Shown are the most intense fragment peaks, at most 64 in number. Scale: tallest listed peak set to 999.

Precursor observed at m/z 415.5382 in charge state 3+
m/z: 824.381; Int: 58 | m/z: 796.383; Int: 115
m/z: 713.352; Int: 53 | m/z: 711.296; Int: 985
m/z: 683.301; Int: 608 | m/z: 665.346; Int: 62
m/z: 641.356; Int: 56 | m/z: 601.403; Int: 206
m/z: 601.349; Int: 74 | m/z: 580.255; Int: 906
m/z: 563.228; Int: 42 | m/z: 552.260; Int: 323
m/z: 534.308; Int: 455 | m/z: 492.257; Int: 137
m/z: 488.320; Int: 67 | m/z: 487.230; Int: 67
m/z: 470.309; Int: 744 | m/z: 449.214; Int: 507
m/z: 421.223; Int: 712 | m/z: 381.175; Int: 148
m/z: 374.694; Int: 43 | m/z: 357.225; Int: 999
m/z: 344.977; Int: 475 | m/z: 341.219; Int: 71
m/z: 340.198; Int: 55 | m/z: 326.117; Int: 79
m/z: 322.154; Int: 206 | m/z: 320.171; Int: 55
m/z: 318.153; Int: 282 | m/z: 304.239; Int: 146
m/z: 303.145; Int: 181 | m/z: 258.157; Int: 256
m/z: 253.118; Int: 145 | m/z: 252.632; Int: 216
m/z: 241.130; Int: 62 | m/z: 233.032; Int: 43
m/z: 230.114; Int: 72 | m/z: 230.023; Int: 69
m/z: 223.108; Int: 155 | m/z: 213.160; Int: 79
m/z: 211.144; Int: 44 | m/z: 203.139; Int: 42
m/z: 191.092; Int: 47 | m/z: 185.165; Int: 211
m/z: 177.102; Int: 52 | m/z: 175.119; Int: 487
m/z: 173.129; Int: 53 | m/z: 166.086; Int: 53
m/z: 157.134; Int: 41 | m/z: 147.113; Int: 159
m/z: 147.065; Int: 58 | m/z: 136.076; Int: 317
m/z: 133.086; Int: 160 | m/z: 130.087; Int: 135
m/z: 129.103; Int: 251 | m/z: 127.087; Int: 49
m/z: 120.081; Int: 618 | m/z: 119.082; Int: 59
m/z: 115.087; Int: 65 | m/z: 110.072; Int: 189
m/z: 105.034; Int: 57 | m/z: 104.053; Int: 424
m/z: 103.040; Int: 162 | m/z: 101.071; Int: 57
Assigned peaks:
104.053 imm(M)
136.076 imm(Y)
175.119 y1
258.157 y2-CH4SO
303.145 b2-NH3
320.171 b2
322.154 y2
357.225 y3-CH4SO
421.223 y3
449.214 b3
470.309 y4-CH4SO
534.308 y4
552.260 a4
563.228 b4-NH3
580.255 b4
601.349 y5-CH4SO
665.346 y5
683.301 a5
711.296 b5
796.383 y6
824.381 b6
Putative IDs: {"YREMMIVM(ox)R": "confident, 99%"}
Precursor error: +4.2 ppm; Share of listed intensity explained: 62%; Protein match: DNA repair protein RAD50 (RAD50, Q92878); Position in protein: 1104-1112; Organism: Homo sapiens; Measured neutral mass: 1243.593 Da

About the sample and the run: Derived from Homo sapiens. Recorded for this sample: strain: HEK293; material: cells; fraction: 13. Proteins were digested with trypsin. Fragmentation mode: HCD.